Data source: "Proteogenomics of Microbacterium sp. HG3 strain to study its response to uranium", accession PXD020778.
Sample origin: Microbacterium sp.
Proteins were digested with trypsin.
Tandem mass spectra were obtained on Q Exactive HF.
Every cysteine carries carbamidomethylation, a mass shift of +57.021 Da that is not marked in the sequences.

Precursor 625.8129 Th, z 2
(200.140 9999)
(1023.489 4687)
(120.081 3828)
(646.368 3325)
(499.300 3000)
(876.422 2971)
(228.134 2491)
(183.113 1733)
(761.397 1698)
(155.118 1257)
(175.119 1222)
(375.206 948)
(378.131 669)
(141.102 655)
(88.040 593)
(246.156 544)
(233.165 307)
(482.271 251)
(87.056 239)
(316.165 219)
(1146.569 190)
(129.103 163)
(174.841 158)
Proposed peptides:
- NLFDDFPGVAR (very high, 99%)
Error: +1.7 ppm
Bond coverage: 7 of 10
Protein match: RNase adapter RapZ (rapZ, A0ACD4BA81)
Protein positions: 70-80
Precursor neutral mass: 1249.611 Da
Assigned peaks:
* 175.12 = y1
* 246.16 = y2
* 499.30 = y5
* 646.37 = y6
* 761.40 = y7
* 876.42 = y8
* 1023.49 = y9
* 228.13 = b2
* 375.21 = b3
* 482.27 = y5-NH3
* 87.06 = a1
* 200.14 = a2
* 378.13 = int. FDD
* 88.04 = immonium D
* 120.08 = immonium F